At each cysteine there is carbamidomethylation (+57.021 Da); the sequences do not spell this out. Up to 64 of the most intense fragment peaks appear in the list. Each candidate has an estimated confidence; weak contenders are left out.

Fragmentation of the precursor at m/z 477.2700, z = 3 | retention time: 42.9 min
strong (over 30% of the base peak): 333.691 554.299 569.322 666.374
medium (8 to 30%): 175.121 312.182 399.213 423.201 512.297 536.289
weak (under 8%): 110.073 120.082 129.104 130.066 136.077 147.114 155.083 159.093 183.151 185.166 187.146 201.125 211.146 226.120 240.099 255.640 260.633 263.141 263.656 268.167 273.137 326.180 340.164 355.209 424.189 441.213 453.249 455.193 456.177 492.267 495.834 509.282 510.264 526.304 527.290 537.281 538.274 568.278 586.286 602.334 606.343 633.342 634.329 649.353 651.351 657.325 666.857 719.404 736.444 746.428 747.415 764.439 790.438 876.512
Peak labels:
175.121  y1
312.182  y2
399.213  y3
512.297  y4
569.322  y5
666.374  y6
333.691  y6 2+
876.512  y8
211.146  b2
268.167  b3
453.249  b5
554.299  b6
651.351  b7
764.439  b8
649.353  y6-NH3
536.289  b6-H2O
633.342  b7-H2O
634.329  b7-NH3
746.428  b8-H2O
747.415  b8-NH3
183.151  a2
526.304  a6
736.444  a8
155.083  int(PG)
201.125  int(LS)
226.120  int(PGA)
340.164  int(PGAN)
441.213  int(PGANT)
110.073  imm(H)
Proposed peptide: LPGANTPLPGLSHR (fairly confident, 90%)
Mods: none; Chemical formula: C63H104N20O18; Calculated mass: 1428.7837 Da; Error: +3.1 ppm; Matched intensity: 76%; Observed mass: 1428.788 Da; Order taken from the database: L1-P2, A4-N5

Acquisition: Species of origin: Homo sapiens. Enzyme used for proteolysis: trypsin. Fragmented by HCD.